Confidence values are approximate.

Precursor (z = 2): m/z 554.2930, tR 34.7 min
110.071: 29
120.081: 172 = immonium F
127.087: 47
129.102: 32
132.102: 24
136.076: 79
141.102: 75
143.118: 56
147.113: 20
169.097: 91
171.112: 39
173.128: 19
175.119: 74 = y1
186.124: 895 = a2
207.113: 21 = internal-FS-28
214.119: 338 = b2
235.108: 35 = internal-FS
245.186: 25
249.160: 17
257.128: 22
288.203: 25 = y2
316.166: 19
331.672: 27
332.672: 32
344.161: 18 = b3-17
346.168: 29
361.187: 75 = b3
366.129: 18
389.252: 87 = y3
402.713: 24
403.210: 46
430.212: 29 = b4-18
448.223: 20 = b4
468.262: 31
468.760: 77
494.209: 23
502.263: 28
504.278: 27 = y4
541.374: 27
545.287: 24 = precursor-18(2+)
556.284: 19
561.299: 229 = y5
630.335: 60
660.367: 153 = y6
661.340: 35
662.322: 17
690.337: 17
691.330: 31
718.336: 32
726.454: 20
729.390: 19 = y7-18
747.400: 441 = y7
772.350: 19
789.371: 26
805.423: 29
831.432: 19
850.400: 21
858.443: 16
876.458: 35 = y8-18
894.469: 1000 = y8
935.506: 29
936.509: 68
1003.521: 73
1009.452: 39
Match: NVFSVGDTIR
Conf.: 99%
Modifications: none | Formula: C48H78N14O16 | Theoretical neutral mass: 1106.5720 Da | Precursor error: -0.5 ppm | Bond coverage: 8 of 9 | Order not shown by the fragments: N1-V2

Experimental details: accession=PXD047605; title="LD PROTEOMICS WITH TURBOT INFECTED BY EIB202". The sample comes from Scophthalmus maximus. Sample conditions: material: liver lipid droplets; time: 48 hours post-injection; treatment: PBS injection (control). Digested with trypsin. Note that the data were acquired on Q Exactive HF with HCD fragmentation.